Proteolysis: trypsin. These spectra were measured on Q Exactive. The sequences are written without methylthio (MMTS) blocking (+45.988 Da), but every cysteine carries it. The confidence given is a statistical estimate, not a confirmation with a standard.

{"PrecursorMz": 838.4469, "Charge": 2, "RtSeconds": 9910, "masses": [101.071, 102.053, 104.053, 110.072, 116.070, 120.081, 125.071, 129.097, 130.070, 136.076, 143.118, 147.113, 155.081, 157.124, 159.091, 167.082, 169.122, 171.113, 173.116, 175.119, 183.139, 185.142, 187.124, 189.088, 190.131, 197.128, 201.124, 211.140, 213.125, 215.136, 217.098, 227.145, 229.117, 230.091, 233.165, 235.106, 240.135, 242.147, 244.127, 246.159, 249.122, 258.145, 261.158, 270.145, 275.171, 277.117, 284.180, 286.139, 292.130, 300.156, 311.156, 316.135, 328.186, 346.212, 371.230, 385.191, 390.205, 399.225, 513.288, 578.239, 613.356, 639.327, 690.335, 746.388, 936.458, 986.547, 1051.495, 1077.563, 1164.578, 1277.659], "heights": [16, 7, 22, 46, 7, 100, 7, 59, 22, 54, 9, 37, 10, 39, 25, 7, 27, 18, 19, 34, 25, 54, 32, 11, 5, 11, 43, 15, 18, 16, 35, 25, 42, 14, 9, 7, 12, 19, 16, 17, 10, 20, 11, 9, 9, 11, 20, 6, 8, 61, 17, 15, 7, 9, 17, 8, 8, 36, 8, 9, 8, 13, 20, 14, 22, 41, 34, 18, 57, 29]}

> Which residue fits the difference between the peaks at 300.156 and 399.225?
They sit 99.069 apart, and that matches valine (V) (residue mass 99.068).

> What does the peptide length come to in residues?
A total of 14 residues.

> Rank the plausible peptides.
{"AIDVIIDVFHQYSR": "99%"}

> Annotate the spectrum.
imm. Q (101.071); imm. H (110.072); imm. F (120.081); imm. Y (136.076); y(1)+ (175.119); b(3)+ (300.156); int(IDV) (328.186); a(4)+ (371.230); b(4)+ (399.225); y(10)++ (639.327); y(5)+ (690.335); y(12)++ (746.388); y(7)+ (936.458); b(9)+ (986.547); y(8)+ (1051.495); y(9)+ (1164.578); y(10)+ (1277.659)